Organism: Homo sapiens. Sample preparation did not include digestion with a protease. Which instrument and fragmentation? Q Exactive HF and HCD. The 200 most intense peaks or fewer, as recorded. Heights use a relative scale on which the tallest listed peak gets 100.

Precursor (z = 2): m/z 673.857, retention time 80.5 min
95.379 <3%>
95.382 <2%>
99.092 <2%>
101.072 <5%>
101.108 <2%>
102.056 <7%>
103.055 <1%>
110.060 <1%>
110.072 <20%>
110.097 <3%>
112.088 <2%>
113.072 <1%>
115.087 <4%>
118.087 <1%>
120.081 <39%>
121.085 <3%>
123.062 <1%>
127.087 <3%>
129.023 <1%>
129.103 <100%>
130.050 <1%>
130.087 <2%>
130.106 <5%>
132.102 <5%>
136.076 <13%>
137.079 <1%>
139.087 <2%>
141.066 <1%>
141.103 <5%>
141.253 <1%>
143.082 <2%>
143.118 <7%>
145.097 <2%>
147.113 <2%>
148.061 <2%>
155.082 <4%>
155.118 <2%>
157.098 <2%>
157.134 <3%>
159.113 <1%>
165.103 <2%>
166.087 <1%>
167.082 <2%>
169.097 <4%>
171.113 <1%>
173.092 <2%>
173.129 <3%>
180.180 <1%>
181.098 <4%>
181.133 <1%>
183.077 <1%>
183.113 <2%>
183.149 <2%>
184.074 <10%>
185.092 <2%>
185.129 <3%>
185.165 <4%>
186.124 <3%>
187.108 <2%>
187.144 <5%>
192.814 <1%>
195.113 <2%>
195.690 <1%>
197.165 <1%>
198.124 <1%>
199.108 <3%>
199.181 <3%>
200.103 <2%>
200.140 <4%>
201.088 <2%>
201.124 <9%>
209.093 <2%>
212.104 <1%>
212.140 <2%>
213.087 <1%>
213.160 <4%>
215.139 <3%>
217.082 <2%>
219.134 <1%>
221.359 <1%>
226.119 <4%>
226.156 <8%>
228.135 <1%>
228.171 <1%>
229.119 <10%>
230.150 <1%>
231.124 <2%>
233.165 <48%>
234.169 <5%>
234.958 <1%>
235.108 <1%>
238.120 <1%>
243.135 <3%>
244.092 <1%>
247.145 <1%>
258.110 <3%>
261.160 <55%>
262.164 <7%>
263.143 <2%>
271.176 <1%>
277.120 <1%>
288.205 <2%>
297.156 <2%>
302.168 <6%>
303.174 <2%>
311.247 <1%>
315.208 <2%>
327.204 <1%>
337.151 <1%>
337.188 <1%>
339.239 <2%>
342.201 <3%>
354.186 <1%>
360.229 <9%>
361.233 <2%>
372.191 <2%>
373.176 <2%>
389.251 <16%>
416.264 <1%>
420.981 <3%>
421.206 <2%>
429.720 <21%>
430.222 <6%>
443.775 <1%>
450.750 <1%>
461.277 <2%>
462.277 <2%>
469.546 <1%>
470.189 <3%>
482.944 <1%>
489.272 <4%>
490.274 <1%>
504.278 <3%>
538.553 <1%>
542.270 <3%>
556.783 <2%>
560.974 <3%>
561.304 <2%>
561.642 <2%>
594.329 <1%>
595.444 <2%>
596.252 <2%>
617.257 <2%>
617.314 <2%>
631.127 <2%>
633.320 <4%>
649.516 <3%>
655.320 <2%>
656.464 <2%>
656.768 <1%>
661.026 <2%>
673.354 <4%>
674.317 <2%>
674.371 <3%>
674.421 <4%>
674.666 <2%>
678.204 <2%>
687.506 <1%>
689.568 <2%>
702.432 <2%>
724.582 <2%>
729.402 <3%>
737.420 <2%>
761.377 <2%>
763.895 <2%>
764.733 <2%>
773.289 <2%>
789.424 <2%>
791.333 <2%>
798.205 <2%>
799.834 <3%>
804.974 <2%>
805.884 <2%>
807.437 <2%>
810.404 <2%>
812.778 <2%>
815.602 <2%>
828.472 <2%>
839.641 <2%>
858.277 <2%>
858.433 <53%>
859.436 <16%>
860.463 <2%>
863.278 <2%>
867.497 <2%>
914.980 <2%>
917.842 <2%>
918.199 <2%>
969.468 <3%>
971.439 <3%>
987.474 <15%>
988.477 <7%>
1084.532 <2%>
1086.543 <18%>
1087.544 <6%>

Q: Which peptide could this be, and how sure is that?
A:
- FLVEPQEDTRL: almost certain, 99%

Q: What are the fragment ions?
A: y1 +L (132.10); y2 +R (288.21); y3 +T (389.25); y4 +D (504.28); y5 +E (633.32); y6 +Q (761.38); y7 +P (858.43); y7++ (429.72); y8 +E (987.47); y9 +V (1086.54); b2 +FL (261.16); b3 +V (360.23); b4 +E (489.27); y2-NH3 (271.18); y6-H2O++ (372.19); y7-NH3++ (421.21); y8-H2O (969.47); a2 (233.17); a4 (461.28); internal LV-CO (185.17); internal PQ-CO (198.12); internal VE-CO (201.12); internal LV (213.16); internal DT (217.08); internal PQ (226.12); internal VE (229.12); internal QE (258.11); internal LVE (342.20); internal PQED (470.19); immonium Q (101.07); immonium E (102.06); immonium R-NH3 (112.09); immonium F (120.08); immonium F isotope (121.09); a2 isotope (234.17); b2 isotope (262.16); b3 isotope (361.23); y7++ isotope (430.22); b4 isotope (490.27); y7 isotope (859.44); y8 isotope (988.48); y9 isotope (1087.54)

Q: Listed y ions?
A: y1, y2, y3, y4, y5, y6, y7, y8 and y9.

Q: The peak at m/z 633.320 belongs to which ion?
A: m/z 633.320 = y5; the last 5 residues (EDTRL), charge 1+.

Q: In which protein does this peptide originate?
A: Ubiquitin carboxyl-terminal hydrolase 11 (USP11, P51784), residues 232 to 242.